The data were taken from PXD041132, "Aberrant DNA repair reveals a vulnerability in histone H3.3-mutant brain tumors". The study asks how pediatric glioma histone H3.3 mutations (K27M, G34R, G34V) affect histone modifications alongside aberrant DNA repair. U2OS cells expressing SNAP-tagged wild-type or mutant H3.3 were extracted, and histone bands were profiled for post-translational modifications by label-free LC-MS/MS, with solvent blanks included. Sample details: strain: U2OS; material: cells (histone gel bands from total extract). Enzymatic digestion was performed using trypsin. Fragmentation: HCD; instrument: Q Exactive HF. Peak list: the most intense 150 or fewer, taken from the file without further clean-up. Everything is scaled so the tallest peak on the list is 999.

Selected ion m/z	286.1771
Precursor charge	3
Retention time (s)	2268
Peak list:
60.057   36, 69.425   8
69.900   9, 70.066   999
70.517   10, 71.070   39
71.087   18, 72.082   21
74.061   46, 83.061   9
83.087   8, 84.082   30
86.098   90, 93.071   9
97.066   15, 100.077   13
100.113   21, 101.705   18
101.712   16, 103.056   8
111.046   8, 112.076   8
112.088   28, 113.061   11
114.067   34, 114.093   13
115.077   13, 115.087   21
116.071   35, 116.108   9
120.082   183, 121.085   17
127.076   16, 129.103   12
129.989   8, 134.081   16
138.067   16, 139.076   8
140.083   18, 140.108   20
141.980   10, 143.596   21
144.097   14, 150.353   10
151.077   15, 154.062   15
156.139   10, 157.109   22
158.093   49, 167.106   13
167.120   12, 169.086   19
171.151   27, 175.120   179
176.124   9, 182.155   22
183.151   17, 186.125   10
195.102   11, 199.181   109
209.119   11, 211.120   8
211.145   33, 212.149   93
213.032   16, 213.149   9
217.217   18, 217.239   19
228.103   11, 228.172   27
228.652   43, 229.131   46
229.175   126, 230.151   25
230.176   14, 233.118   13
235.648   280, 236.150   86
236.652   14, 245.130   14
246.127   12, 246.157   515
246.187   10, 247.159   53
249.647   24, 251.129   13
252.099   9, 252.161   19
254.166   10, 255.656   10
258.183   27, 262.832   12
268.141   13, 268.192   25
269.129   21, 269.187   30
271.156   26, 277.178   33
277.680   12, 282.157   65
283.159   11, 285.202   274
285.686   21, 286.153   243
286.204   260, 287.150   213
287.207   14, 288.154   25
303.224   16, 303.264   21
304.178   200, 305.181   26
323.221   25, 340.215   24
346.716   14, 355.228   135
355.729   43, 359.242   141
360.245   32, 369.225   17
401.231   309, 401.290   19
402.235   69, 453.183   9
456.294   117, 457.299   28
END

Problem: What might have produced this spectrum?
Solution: {"FRPPIAR": "99%"}

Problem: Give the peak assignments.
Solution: y1 (175.120) | y2 (246.157) | y3 (359.242) | y4 (456.294) | y4^2 (228.652) | y5^2 (277.178) | y6^2 (355.228) | b2 (304.178) | b3 (401.231) | b4^2 (249.647) | y1-H2O (157.109) | y1-NH3 (158.093) | y2-NH3 (229.131) | y6-NH3^2 (346.716) | int. PI-CO (183.151) | int. PI (211.145) | immonium P (70.066) | immonium L/I (86.098) | immonium R-NH3 (112.088) | immonium F (120.082) | immonium P isotope (71.070) | immonium F isotope (121.085) | y1 isotope (176.124) | y2 isotope (247.159) | y5^2 isotope (277.680) | b2 isotope (305.181) | y6^2 isotope (355.729) | y3 isotope (360.245) | b3 isotope (402.235) | y4 isotope (457.299)

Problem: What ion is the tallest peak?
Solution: The signal at m/z 70.066 is annotated immonium P: the immonium ion of proline.